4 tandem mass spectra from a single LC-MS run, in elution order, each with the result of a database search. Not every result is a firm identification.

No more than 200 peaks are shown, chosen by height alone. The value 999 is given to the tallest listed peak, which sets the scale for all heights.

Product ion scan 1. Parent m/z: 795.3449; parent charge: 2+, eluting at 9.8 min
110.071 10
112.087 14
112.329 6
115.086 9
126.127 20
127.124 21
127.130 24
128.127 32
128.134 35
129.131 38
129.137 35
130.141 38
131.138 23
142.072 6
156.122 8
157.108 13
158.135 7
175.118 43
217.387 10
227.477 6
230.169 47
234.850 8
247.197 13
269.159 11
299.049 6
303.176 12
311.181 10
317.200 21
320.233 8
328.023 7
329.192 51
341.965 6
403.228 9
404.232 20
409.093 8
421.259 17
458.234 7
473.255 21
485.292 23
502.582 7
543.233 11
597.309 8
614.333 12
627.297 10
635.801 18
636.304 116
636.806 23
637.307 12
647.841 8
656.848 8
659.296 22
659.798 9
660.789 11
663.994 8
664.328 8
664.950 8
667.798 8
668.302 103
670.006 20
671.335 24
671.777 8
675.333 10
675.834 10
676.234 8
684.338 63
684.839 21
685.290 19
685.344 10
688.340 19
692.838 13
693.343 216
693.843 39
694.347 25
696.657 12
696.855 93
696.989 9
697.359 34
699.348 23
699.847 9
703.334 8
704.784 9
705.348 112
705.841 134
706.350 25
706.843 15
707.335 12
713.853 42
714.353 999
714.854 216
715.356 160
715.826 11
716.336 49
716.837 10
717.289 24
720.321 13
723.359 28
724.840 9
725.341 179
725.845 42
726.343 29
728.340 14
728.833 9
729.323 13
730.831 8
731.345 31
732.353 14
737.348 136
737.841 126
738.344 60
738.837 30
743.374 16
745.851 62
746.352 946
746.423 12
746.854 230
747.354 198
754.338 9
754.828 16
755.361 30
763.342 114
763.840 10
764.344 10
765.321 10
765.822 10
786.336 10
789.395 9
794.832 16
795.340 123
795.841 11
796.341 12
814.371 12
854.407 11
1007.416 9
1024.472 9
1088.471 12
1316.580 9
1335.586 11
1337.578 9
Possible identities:
* (tmt)-SSS(ph)M(ox)EEERPGR 98%
Modified residues: a TMT 6/10/11-plex tag on the N-terminus, phosphorylation on S3 and oxidation on M4; Explained intensity: 37%; Bonds covered: 7 of 10; Order not shown by the fragments: S3-E5, P9-G10
Fragment matches:
175.118: y1
329.192: y3
485.292: y4
614.333: y5
743.374: y6
317.200: b1
404.232: b2
157.108: y1-H2O
311.181: y3-H2O
597.309: y5-NH3
854.407: y7-H2O
1088.471: y9-H3PO4
473.255: b3-H3PO4
1007.416: b7-H3PO4
659.296: b10-H3PO4++
543.233: a3
746.352: p-H3PO4++
763.342: p-CH4SO++
786.336: p-H2O++
795.340: p++
112.087: imm R-NH3
230.169: whole tag
126.127: reporter ion
127.124: reporter ion
127.130: reporter ion
128.127: reporter ion
128.134: reporter ion
129.131: reporter ion
129.137: reporter ion
130.141: reporter ion
131.138: reporter ion
659.798: b10-H3PO4++ M+1
746.854: p-H3PO4++ M+1
747.354: p-H3PO4++ M+2
763.840: p-CH4SO++ M+1
764.344: p-CH4SO++ M+2
795.841: p++ M+1
796.341: p++ M+2

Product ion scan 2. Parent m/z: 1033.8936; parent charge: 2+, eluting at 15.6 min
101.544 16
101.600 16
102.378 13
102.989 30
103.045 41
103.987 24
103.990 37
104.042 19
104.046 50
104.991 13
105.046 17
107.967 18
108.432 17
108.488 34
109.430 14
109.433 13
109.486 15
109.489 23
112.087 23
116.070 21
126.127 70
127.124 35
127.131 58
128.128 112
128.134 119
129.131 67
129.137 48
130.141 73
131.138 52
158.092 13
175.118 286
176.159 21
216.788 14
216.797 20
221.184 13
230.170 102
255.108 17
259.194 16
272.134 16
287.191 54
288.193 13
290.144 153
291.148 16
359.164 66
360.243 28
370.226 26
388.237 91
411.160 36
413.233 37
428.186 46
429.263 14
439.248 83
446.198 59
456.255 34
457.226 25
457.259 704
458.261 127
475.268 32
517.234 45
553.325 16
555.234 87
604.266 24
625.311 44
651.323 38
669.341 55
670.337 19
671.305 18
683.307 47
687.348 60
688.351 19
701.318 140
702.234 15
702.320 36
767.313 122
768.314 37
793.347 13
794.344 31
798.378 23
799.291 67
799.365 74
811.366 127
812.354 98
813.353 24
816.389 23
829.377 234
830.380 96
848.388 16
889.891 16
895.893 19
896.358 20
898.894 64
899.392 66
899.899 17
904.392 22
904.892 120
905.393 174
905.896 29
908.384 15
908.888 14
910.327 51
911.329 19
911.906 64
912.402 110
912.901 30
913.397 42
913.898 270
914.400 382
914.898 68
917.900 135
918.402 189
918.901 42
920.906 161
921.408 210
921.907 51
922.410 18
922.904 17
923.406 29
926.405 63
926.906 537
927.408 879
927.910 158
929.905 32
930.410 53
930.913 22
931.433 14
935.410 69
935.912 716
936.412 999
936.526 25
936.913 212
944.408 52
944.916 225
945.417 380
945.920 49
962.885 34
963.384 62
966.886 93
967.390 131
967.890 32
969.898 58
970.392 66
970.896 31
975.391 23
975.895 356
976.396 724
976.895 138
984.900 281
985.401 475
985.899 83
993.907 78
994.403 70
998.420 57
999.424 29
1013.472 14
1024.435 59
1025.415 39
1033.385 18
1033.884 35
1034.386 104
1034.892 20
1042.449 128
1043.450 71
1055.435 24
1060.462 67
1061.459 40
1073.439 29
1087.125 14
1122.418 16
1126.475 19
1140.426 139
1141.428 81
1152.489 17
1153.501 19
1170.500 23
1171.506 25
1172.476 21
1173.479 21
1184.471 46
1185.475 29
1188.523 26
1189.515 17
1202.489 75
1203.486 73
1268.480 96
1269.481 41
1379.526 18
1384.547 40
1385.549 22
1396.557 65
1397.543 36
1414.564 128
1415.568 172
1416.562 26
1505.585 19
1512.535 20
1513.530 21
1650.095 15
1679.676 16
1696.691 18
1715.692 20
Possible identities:
* (tmt)-GTS(ph)PDEEDQPSASS(ph)DR 95%
* (tmt)-GTS(ph)PDEEDQPSAS(ph)SDR 5%
Modified residues: a TMT 6/10/11-plex tag on the N-terminus, phosphorylation on S3 and phosphorylation on S14; Explained intensity: 33%; Bonds covered: 9 of 15; Order not shown by the fragments: P4-D5, E7-D8, P10-S14
Fragment matches (best match):
175.118: y1
290.144: y2
799.291: y7
1512.535: y13
287.191: b1
388.237: b2
555.234: b3
767.313: b5
896.358: b6
1140.426: b8
1268.480: b9
158.092: y1-NH3
272.134: y2-H2O
359.164: y3-H3PO4
446.198: y4-H3PO4
517.234: y5-H3PO4
604.266: y6-H3PO4
701.318: y7-H3PO4
829.377: y8-H3PO4
910.327: y8-NH3
944.408: y9-H3PO4
1073.439: y10-H3PO4
1202.489: y11-H3PO4
1414.564: y13-H3PO4
370.226: b2-H2O
457.259: b3-H3PO4
669.341: b5-H3PO4
798.378: b6-H3PO4
1042.449: b8-H3PO4
1122.418: b8-H2O
1170.500: b9-H3PO4
1505.585: b12-H2O
259.194: a1
360.243: a2
984.900: p-H3PO4++
1033.884: p++
112.087: imm R-NH3
230.170: whole tag
126.127: reporter ion
127.124: reporter ion
127.131: reporter ion
128.128: reporter ion
128.134: reporter ion
129.131: reporter ion
129.137: reporter ion
130.141: reporter ion
131.138: reporter ion
288.193: b1 M+1
291.148: y2 M+1
458.261: b3-H3PO4 M+1
702.320: y7-H3PO4 M+1
768.314: b5 M+1
830.380: y8-H3PO4 M+1
911.329: y8-NH3 M+1
985.401: p-H3PO4++ M+1
985.899: p-H3PO4++ M+2
1043.450: b8-H3PO4 M+1
1141.428: b8 M+1
1171.506: b9-H3PO4 M+1
1203.486: y11-H3PO4 M+1
1269.481: b9 M+1
1415.568: y13-H3PO4 M+1
1416.562: y13-H3PO4 M+2
1513.530: y13 M+1

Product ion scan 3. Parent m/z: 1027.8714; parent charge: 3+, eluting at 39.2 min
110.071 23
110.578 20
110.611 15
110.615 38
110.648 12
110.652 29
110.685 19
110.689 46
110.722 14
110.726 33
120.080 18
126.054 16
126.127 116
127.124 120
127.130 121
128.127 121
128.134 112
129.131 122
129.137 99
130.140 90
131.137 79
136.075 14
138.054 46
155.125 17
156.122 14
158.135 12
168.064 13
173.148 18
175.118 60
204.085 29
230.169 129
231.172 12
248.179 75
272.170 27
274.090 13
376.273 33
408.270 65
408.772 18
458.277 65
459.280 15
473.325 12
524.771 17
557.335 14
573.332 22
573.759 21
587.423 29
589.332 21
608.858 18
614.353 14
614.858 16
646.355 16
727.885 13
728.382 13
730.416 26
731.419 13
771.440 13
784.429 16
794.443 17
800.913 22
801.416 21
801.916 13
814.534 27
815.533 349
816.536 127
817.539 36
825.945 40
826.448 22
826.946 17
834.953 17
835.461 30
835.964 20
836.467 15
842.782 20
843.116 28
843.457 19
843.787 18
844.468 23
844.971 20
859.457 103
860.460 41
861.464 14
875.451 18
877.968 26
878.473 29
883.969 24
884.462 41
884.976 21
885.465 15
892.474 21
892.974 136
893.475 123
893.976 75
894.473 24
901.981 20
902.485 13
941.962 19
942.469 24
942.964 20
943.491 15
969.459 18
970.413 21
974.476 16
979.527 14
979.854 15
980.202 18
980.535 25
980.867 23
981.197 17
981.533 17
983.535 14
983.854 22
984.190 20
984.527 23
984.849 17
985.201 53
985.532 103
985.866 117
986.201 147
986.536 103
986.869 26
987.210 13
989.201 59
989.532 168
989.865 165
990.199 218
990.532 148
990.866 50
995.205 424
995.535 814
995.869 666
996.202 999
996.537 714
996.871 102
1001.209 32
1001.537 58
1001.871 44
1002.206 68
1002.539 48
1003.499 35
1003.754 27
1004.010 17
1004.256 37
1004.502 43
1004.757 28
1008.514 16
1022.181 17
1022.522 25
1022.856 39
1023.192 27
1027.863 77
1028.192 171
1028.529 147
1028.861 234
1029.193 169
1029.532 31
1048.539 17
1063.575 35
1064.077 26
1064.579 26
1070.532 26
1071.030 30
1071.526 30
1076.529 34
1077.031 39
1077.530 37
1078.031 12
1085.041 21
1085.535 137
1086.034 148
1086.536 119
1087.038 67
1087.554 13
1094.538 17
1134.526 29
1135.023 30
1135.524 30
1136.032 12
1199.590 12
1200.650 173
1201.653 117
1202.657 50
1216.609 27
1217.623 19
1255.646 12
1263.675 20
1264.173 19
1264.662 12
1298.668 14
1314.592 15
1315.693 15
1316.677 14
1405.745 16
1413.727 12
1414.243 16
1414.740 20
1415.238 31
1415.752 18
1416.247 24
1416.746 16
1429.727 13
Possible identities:
* (tmt)-K(tmt)LDPTQSSS(ph)RENLLDEQGSIGLR 45%
* (tmt)-K(tmt)LDPTQSS(ph)SRENLLDEQGSIGLR 30%
* (tmt)-K(tmt)LDPT(ph)QSSSRENLLDEQGSIGLR 10%
* (tmt)-K(tmt)LDPTQS(ph)SSRENLLDEQGSIGLR 10%
Fragment matches (best match):
175.118: y1
730.416: y7
859.457: y8
974.476: y9
1200.650: y11
587.423: b1
815.533: b3
408.270: b3++
614.858: b7++
1070.532: y10-NH3
1085.041: y20-H3PO4++
835.461: b11-H3PO4++
875.451: b11-H2O++
892.474: b12-H3PO4++
995.205: p-H3PO4+++
1022.181: p-NH3+++
1027.863: p+++
230.169: whole tag
126.127: reporter ion
127.124: reporter ion
127.130: reporter ion
128.127: reporter ion
128.134: reporter ion
129.131: reporter ion
129.137: reporter ion
130.140: reporter ion
131.137: reporter ion
231.172: whole tag M+1
408.772: b3++ M+1
731.419: y7 M+1
816.536: b3 M+1
817.539: b3 M+2
835.964: b11-H3PO4++ M+1
836.467: b11-H3PO4++ M+2
860.460: y8 M+1
861.464: y8 M+2
995.535: p-H3PO4+++ M+1
995.869: p-H3PO4+++ M+2
996.202: p-H3PO4+++ M+3
1022.522: p-NH3+++ M+1
1022.856: p-NH3+++ M+2
1023.192: p-NH3+++ M+3
1028.192: p+++ M+1
1028.529: p+++ M+2
1028.861: p+++ M+3
1071.526: y10-NH3 M+1
1201.653: y11 M+1
1202.657: y11 M+2

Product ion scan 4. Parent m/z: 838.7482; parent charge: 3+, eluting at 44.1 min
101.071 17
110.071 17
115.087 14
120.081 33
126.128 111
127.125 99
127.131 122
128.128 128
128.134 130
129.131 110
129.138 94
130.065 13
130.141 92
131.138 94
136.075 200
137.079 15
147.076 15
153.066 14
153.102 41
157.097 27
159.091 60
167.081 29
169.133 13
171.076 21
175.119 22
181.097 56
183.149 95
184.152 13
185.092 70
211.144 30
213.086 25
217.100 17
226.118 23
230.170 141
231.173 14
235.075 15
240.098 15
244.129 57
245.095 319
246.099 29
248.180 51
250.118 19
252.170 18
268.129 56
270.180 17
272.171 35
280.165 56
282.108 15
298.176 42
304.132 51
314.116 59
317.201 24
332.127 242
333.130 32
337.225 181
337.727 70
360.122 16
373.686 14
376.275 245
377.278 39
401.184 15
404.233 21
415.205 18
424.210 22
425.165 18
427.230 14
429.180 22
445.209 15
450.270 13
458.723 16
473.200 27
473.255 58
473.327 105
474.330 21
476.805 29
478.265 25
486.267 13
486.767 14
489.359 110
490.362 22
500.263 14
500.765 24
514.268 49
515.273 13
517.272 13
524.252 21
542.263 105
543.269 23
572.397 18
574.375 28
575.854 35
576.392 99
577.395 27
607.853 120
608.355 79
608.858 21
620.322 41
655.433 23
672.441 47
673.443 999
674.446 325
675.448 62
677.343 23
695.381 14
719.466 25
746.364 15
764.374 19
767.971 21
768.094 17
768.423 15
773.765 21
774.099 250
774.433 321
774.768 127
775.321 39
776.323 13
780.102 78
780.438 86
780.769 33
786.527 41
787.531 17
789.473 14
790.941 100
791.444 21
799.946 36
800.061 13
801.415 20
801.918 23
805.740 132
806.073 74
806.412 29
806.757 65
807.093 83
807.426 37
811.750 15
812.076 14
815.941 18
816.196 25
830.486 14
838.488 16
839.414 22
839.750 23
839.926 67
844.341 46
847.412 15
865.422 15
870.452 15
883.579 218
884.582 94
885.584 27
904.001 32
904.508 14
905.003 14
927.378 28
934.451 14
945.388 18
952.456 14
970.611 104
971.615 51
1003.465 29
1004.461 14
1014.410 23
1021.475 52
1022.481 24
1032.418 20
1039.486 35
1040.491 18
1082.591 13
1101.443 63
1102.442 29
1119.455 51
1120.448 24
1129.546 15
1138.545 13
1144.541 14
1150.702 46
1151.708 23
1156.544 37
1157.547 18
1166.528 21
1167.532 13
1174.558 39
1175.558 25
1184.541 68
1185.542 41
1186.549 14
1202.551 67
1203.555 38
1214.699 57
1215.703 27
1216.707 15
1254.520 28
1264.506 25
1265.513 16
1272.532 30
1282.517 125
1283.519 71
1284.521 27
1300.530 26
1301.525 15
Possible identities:
* (tmt)-SSS(ph)FGSTSSYPM(ox)SPIPSIK(tmt) 95%
Modified residues: a TMT 6/10/11-plex tag on the N-terminus, phosphorylation on S3, oxidation on M12 and a TMT 6/10/11-plex tag on K19; Explained intensity: 63%; Bonds covered: 11 of 18; Order not shown by the fragments: S3-G5, S6-Y10, P11-M12
Fragment matches:
376.275: y1
489.359: y2
576.392: y3
673.443: y4
337.225: y4++
786.527: y5
883.579: y6
970.611: y7
1214.699: y9
607.853: y9++
870.452: y14++
317.201: b1
404.233: b2
775.321: b5
1300.530: b10
655.433: y4-H2O
476.805: y7-H2O++
1150.702: y9-CH4SO
575.854: y9-CH4SO++
473.255: b3-H3PO4
620.322: b4-H3PO4
677.343: b5-H3PO4
764.374: b6-H3PO4
844.341: b6-H2O
865.422: b7-H3PO4
945.388: b7-H2O
952.456: b8-H3PO4
1032.418: b8-H2O
1039.486: b9-H3PO4
1119.455: b9-H2O
1202.551: b10-H3PO4
1282.517: b10-H2O
1272.532: a10
157.097: int. SP-CO
167.081: int. SP-H2O
183.149: int. PI-CO
185.092: int. SP
211.144: int. PI
217.100: int. PM(ox)-CO
235.075: int. M(ox)S
245.095: int. PM(ox)
280.165: int. SPI-H2O
298.176: int. SPI
314.116: int. PM(ox)S-H2O
332.127: int. PM(ox)S
429.180: int. PM(ox)SP
445.209: int. M(ox)SPI
542.263: int. PM(ox)SPI
120.081: imm F
136.075: imm Y
230.170: whole tag
126.128: reporter ion
127.125: reporter ion
127.131: reporter ion
128.128: reporter ion
128.134: reporter ion
129.131: reporter ion
129.138: reporter ion
130.141: reporter ion
131.138: reporter ion
137.079: imm Y M+1
184.152: int. PI-CO M+1
231.173: whole tag M+1
246.099: int. PM(ox) M+1
333.130: int. PM(ox)S M+1
337.727: y4++ M+1
377.278: y1 M+1
490.362: y2 M+1
543.269: int. PM(ox)SPI M+1
577.395: y3 M+1
608.355: y9++ M+1
608.858: y9++ M+2
674.446: y4 M+1
675.448: y4 M+2
776.323: b5 M+1
787.531: y5 M+1
884.582: y6 M+1
885.584: y6 M+2
971.615: y7 M+1
1040.491: b9-H3PO4 M+1
1151.708: y9-CH4SO M+1
1203.555: b10-H3PO4 M+1
1215.703: y9 M+1
1216.707: y9 M+2
1283.519: b10-H2O M+1
1284.521: b10-H2O M+2
1301.525: b10 M+1

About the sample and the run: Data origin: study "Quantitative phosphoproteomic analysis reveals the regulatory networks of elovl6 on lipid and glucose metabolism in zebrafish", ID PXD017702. Biological source: Danio rerio. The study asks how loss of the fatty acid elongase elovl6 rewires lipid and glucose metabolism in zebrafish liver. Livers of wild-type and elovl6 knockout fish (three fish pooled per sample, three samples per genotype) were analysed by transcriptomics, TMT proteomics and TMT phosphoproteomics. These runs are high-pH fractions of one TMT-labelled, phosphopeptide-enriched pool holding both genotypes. Sample details: material: liver; extract: IMAC phosphopeptide enrichment; tmt mix: wild type and elovl6 knockout livers. For digestion, trypsin was used. Mass spectrometer Q Exactive Plus, fragmentation HCD.